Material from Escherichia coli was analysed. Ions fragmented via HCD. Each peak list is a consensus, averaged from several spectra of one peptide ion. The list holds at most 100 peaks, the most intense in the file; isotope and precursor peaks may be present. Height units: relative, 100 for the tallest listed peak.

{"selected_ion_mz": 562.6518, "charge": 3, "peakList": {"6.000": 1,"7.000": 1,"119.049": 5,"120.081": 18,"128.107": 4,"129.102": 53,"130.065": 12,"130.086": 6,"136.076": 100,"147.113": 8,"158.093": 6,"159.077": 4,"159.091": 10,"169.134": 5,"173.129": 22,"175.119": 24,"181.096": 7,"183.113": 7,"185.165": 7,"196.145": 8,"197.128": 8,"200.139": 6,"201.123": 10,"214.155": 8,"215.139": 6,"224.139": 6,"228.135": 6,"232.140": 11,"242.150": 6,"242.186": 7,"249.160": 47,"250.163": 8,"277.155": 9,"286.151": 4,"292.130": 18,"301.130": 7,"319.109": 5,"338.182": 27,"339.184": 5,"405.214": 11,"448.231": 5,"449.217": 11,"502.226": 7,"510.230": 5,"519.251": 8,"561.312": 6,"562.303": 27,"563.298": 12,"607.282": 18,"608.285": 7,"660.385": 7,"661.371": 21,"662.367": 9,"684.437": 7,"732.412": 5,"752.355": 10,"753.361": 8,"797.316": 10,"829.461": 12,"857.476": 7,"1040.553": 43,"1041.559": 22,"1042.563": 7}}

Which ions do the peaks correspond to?
136.076 is imm(Y), 249.160 is a2+, 1040.553 is y9+, 175.119 is y1+, 1041.559 is y9+ 13C, 661.371 is y5+, 292.130 is internal YQ, 829.461 is y7+, 449.217 is y3+, 405.214 is b3+, 277.155 is b2+, 662.367 is y5+ 13C, 250.163 is a2+ 13C, 214.155 is internal QL-CO, 242.186 is internal LK, 1042.563 is y9+ 13C2, 158.093 is y1-NH3+, 242.150 is internal QL, 732.412 is y6+, 319.109 is y2-NH3+

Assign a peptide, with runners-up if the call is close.
IYQLKPNPAVLIC[+58.0055]R (0.99)